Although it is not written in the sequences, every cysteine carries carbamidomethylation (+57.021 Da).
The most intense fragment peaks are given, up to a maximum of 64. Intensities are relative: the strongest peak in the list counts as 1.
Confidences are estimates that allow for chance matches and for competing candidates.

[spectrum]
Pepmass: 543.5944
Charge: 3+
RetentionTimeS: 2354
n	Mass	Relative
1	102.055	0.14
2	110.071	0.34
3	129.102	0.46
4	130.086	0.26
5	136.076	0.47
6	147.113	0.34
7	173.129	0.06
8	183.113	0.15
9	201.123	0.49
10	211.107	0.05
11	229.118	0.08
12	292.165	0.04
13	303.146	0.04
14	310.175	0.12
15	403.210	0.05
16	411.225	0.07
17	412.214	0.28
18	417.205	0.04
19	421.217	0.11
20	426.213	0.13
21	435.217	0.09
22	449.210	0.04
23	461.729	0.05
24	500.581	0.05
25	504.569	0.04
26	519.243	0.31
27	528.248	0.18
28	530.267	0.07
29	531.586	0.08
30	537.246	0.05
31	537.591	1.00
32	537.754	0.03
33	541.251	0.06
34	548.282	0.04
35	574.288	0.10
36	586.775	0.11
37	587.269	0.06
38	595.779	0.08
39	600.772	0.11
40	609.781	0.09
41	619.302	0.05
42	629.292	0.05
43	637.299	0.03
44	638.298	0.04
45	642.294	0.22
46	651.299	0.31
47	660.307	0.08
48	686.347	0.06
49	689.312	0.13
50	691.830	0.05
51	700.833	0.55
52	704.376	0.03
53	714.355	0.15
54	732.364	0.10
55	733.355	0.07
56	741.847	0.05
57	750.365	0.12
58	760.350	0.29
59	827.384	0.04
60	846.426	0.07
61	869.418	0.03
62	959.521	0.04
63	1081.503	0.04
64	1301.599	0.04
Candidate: EVYRPSHADYTYK (confident, 99%)
PTMs: none
Chemical formula: C74H105N19O23
Mass error: -1.0 ppm
Share of listed intensity explained: 79%
Cleavages seen: 11 of 12
Neutral mass: 1627.761 Da
Stretches of unproven order: P5-S6
Matched peaks:
- a1, 102.055
- immonium H, 110.071
- y1-H2O, 129.102
- y1-NH3, 130.086
- immonium Y, 136.076
- y1, 147.113
- a2, 201.123
- b2-H2O, 211.107
- b2, 229.118
- y2-H2O, 292.165
- y2, 310.175
- y3, 411.225
- b7-H2O 2+, 426.213
- b7 2+, 435.217
- y7 2+, 449.210
- b8-H2O 2+, 461.729
- y12 3+, 500.581
- b9-H2O 2+, 519.243
- b9 2+, 528.248
- b4-H2O, 530.267
- p-H2O 3+, 537.591
- y9 2+, 541.251
- b4, 548.282
- y4, 574.288
- b10-H2O 2+, 600.772
- b10 2+, 609.781
- y10 2+, 619.302
- b11-H2O 2+, 651.299
- b11 2+, 660.307
- y5, 689.312
- y11-H2O 2+, 691.830
- y11 2+, 700.833
- a6, 704.376
- b6-H2O, 714.355
- b6, 732.364
- y12 2+, 750.365
- y6, 760.350
- b7, 869.418
- y9, 1081.503
- b11-H2O, 1301.599

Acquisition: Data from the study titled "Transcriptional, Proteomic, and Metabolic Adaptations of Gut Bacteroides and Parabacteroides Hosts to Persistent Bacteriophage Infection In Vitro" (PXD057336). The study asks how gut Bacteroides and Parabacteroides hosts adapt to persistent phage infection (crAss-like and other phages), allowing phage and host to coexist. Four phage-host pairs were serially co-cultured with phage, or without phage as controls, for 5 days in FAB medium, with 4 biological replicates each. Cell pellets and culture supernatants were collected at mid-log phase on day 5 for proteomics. enzyme=trypsin. The fragmentation method was HCD, and the measurements were made on Orbitrap Exploris 480.